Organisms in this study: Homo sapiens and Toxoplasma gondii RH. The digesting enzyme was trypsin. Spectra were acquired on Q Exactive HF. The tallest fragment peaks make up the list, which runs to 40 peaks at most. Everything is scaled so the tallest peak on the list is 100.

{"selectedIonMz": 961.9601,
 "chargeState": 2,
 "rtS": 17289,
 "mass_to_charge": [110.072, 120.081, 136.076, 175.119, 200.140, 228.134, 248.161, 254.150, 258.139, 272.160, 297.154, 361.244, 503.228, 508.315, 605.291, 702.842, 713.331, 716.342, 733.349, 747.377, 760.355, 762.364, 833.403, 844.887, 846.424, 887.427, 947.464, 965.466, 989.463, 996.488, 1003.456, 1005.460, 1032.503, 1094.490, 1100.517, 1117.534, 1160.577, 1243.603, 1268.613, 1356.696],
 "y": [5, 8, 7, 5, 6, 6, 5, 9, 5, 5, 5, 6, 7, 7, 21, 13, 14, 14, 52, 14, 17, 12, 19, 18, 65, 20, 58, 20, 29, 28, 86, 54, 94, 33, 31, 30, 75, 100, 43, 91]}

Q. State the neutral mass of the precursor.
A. The calculation (m/z − 1.00728) × 2 returns 1921.906 Da.

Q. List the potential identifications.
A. NLSGMLM[+15.9949]QWIQTEEAR
Confidence: 98%

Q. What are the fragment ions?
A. 175.12 (y1), 605.29 (y5), 733.35 (y6), 846.42 (y7), 1032.50 (y8), 1160.58 (y9), 228.13 (b2), 503.23 (b5), 1243.60 (y10-CH4SO), 1356.70 (y11-CH4SO), 297.15 (b3-H2O), 200.14 (a2)